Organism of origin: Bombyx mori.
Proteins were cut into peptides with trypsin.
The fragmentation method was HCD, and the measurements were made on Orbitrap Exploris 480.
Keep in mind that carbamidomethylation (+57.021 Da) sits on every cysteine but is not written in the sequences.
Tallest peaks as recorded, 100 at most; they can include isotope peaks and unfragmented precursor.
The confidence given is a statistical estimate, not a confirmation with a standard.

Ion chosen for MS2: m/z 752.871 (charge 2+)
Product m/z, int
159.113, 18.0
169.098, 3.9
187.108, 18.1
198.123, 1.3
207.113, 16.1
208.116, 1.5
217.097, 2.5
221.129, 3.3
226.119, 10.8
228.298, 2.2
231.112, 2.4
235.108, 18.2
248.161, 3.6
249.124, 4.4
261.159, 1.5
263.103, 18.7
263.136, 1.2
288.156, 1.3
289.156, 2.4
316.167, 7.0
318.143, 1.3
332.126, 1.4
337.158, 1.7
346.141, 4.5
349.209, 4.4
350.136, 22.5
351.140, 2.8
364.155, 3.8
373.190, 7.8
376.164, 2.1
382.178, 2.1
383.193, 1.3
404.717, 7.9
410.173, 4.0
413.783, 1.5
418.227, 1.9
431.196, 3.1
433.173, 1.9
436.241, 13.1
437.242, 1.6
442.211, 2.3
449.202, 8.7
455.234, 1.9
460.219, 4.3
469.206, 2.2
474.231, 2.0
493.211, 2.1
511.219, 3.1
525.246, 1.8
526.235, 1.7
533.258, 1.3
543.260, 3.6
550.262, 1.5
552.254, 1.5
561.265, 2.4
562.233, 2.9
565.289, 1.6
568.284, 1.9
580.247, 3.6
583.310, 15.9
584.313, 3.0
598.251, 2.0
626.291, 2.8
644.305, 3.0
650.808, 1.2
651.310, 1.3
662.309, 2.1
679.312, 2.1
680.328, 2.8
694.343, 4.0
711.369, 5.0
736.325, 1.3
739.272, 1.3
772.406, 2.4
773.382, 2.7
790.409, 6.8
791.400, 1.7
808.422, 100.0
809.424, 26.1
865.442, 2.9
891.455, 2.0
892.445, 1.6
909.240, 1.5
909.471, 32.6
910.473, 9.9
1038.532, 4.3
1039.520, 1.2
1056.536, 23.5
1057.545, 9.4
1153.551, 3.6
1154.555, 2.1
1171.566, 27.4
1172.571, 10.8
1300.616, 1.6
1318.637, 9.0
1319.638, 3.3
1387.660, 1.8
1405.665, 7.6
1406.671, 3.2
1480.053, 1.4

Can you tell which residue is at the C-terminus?
K = lysine.

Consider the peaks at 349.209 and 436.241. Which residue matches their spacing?
A residue mass of 87.032, that of serine (S), matches the observed gap of 87.032.

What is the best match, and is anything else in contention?
1. VSFDFTPQFSTTK, 99%

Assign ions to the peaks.
  248.161 y2
  349.209 y3
  436.241 y4
  583.310 y5
  711.369 y6
  808.422 y7
  404.717 y7++
  909.471 y8
  455.234 y8++
  1056.536 y9
  1171.566 y10
  1318.637 y11
  1405.665 y12
  187.108 b2
  449.202 b4
  418.227 y4-H2O
  694.343 y6-NH3
  790.409 y7-H2O
  791.400 y7-NH3
  891.455 y8-H2O
  892.445 y8-NH3
  1038.532 y9-H2O
  1039.520 y9-NH3
  1153.551 y10-H2O
  1300.616 y11-H2O
  651.310 y11-NH3++
  1387.660 y12-H2O
  169.098 b2-H2O
  316.167 b3-H2O
  431.196 b4-H2O
  679.312 b6-H2O
  159.113 a2
  198.123 int. PQ-CO
  207.113 int. SF-CO
  217.097 int. SF-H2O
  221.129 int. FT-CO
  226.119 int. PQ
  231.112 int. FT-H2O
  235.108 int. SF
  249.124 int. FT
  263.103 int. FD
  332.126 int. SFD-H2O
  350.136 int. SFD
  373.190 int. PQF
  410.173 int. FDF
  460.219 int. PQFS
  511.219 int. FDFT
  561.265 int. PQFST
  208.116 int. SF-CO 13C
  351.140 int. SFD 13C
  437.242 y4 13C
  584.313 y5 13C
  809.424 y7 13C
  910.473 y8 13C
  1057.545 y9 13C
  1154.555 y10-H2O 13C
  1172.571 y10 13C
  1319.638 y11 13C
  1406.671 y12 13C

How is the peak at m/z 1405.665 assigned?
The ion y12 accounts for m/z 1405.665: the last 12 residues (SFDFTPQFSTTK), charge 1+.